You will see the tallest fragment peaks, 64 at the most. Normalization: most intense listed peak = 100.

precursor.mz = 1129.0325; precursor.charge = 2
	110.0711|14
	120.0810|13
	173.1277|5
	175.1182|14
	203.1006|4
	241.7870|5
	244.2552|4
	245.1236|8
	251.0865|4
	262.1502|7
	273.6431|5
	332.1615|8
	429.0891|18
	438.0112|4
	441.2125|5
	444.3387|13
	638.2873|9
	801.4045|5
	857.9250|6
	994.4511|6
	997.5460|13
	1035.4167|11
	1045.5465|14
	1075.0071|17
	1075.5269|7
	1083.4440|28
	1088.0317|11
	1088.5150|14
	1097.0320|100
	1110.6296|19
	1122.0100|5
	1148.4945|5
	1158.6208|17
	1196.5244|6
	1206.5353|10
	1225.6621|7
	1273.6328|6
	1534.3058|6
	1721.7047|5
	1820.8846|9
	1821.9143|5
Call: TTFESM(+15.99)RDDLPGSAQIVMSR
Estimated confidence: probable, 85%
Mods: oxidation on M6 | Molecular formula: C93H153N27O34S2 | Monoisotopic mass: 2256.0515 Da | Source protein: Dihydrofolate reductase HdrA (hdrA, P15093) | Residues: 47-66 | Observed mass: 2256.050 Da | Residues the ladder does not order: F3-D8, P11-M18
Annotated peaks:
* 120.0810 = immonium F
* 175.1182 = y_1
* 203.1006 = b_2
* 245.1236 = y_2-NH3
* 262.1502 = y_2
* 332.1615 = b_3-H2O
* 1045.5465 = y_10
* 1097.0320 = prec-CH4SO 2+
* 1158.6208 = y_11
* 1273.6328 = y_12

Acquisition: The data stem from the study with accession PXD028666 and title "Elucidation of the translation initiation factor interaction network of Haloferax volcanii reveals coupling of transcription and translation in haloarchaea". The biological source of the sample is Haloferax volcanii. The study maps the protein-protein interaction network of archaeal translation initiation factors and RNA polymerase subunits in Haloferax volcanii. N-terminally His6-tagged baits were overproduced in deletion or wild-type strains, affinity isolated under high salt, and co-isolated proteins identified by LC-MS/MS, with DHFR-overproducing and empty-vector strains as negative controls, in three biological replicates. Experimental condition: material: cytoplasmic extract, nickel affinity eluate; extract: His6-tag co-affinity isolation, tryptic digest. Digestion enzyme: trypsin. Data were collected with HCD fragmentation on LTQ Orbitrap Velos.